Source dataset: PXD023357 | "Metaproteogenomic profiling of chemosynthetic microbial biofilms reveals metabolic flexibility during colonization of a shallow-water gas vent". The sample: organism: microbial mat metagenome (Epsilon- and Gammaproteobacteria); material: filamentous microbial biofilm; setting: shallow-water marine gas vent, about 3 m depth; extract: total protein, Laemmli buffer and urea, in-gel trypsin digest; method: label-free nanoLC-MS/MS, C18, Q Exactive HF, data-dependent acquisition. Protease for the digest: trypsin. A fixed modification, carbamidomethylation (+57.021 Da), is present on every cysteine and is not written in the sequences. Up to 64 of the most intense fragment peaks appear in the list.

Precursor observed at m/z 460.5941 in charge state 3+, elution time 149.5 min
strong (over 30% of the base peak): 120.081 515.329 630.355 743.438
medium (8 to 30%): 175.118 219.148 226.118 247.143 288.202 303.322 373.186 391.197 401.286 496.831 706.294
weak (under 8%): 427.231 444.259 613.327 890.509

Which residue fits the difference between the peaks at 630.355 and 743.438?
Gap: 113.083 | Match: leucine or isoleucine (L/I) | Residue mass: 113.084

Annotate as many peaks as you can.
F immonium 120.081
y5 630.355
y4 515.329
y6 743.438
y1 175.118
a2 219.148
b2 247.143
b4-H2O 373.186
b4 391.197
y2 288.202
y3 401.286
y7 890.509
y5-NH3 613.327

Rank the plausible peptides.
FVGSVFIDNLLR - very strong

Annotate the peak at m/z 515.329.
That peak, m/z 515.329, is y4: the last 4 residues (NLLR), charge 1+.

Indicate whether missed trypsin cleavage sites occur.
Missed cleavages: none.